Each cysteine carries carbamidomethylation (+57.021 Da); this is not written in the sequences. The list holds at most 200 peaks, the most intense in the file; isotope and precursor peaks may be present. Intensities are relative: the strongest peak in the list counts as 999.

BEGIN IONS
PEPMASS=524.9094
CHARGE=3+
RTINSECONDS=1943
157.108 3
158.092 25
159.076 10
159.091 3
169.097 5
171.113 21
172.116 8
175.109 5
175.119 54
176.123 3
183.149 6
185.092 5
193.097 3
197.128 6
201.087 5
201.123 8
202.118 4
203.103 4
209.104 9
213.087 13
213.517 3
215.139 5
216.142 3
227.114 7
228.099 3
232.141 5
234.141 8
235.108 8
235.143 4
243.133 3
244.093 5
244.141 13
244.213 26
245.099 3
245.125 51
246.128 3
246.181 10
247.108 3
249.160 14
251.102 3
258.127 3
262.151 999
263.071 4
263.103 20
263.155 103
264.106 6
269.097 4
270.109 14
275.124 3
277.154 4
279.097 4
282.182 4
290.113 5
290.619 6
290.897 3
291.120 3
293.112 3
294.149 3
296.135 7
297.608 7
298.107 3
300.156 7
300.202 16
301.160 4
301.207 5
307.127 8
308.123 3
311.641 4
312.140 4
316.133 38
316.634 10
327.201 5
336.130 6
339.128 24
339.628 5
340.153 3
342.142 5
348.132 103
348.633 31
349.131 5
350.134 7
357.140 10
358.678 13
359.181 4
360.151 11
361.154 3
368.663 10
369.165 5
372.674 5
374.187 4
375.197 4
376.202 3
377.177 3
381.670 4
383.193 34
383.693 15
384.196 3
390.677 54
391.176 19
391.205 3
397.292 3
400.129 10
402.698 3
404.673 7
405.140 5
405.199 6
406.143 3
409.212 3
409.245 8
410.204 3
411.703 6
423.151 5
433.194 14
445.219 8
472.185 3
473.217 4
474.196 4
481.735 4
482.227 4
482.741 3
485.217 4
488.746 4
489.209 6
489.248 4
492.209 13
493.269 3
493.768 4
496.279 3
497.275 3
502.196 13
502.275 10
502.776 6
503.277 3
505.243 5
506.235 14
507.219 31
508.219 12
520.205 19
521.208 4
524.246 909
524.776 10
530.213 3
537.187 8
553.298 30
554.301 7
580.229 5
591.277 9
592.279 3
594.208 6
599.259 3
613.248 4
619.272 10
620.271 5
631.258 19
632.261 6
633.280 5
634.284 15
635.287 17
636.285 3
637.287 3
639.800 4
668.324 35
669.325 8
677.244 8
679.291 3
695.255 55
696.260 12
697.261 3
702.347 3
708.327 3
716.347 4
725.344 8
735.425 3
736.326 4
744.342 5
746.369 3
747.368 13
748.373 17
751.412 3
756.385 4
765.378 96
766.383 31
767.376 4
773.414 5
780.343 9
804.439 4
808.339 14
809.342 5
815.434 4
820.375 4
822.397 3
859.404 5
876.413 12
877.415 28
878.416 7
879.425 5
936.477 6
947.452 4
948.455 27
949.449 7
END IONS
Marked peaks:
- 246.181: y2
- 409.245: y3
- 496.279: y4
- 553.298: y5
- 277.154: y5(2+)
- 668.324: y6
- 765.378: y7
- 383.193: y7(2+)
- 159.076: b2
- 296.135: b3
- 433.194: b4
- 580.229: b5
- 290.619: b5(2+)
- 695.255: b6
- 348.132: b6(2+)
- 808.339: b7
- 404.673: b7(2+)
- 747.368: y7-H2O
- 374.187: y7-H2O(2+)
- 631.258: b6-CH4SO
- 677.244: b6-H2O
- 339.128: b6-H2O(2+)
- 744.342: b7-CH4SO
- 405.199: a4
- 780.343: a7
- 270.109: PDG internal
- 290.113: GSY-H2O internal
- 308.123: GSY internal
- 357.140: PDGS internal
- 400.129: HM[Oxidation]D internal
- 423.151: DGSY internal
- 520.205: PDGSY internal
- 537.187: HHM[Oxidation]D internal
- 619.272: PDGSYV internal
- 291.120: b5(2+) M+1
- 339.628: b6-H2O(2+) M+1
- 348.633: b6(2+) M+1
- 349.131: b6(2+) M+2
- 383.693: y7(2+) M+1
- 384.196: y7(2+) M+2
- 521.208: PDGSY internal M+1
- 554.301: y5 M+1
- 620.271: PDGSYV internal M+1
- 632.261: b6-CH4SO M+1
- 669.325: y6 M+1
- 696.260: b6 M+1
- 697.261: b6 M+2
- 766.383: y7 M+1
- 809.342: b7 M+1
First choice: TGHHM[Oxidation]DIPDGSYVK
How sure: 90%
Modifications: oxidation on M5
Theoretical neutral mass: 1571.7038 Da
Explained intensity: 19%
Protein's organism: Entamoeba histolytica
Measured neutral mass: 1571.706 Da

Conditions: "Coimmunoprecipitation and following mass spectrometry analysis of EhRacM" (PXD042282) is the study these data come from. This one is from Entamoeba histolytica HM-1:IMSS. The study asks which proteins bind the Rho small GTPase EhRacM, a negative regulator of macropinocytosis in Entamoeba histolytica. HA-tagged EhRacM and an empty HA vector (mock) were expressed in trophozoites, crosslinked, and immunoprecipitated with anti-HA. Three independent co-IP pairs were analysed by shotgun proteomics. Sample conditions: strain: HM-1:IMSS; material: trophozoites; genotype: empty vector (pEhEx-HA mock); treatment: DSP crosslinking; medium: BIS medium; extract: anti-HA co-immunoprecipitation eluate. The digestion used trypsin. The data come from Orbitrap Fusion Lumos.